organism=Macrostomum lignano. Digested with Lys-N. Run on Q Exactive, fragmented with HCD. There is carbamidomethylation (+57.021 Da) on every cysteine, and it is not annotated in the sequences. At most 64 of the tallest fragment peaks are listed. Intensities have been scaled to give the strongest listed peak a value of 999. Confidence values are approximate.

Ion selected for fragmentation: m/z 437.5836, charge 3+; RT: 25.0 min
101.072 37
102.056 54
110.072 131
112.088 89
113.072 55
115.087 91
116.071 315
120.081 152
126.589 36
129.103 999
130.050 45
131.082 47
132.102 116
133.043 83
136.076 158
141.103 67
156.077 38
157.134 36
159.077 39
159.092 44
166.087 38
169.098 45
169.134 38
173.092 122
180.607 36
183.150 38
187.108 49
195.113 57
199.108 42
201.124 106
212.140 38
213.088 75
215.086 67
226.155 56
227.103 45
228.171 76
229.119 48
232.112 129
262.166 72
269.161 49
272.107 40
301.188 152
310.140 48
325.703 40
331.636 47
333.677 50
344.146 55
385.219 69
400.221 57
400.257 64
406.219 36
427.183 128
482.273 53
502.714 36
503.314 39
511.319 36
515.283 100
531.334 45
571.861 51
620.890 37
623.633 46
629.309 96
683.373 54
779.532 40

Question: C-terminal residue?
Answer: It is proline (P).

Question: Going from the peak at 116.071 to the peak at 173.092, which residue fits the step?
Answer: Here the gap is 57.021, a match for glycine (G) with its residue mass of 57.021.

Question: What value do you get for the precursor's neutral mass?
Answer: First m/z − 1.00728, then × 3: 1309.729 Da.

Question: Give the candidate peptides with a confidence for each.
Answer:
1) KKPDVDIDVKGP (confident, 99%)

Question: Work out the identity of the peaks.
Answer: [(129.103, "b2^2+"), (116.071, "y1"), (301.188, "y3"), (427.183, "PDVD internal"), (173.092, "y2"), (515.283, "y5"), (400.257, "y4"), (400.221, "DVKG internal"), (344.146, "DID internal"), (683.373, "b6"), (333.677, "b6-NH3^2+")]

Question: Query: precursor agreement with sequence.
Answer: The error is +3.7 ppm, given a calculated m/z of 437.5820.

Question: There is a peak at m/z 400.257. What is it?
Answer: The peak at m/z 400.257 is assigned to y4, which represents the last 4 residues (VKGP), charge 1+.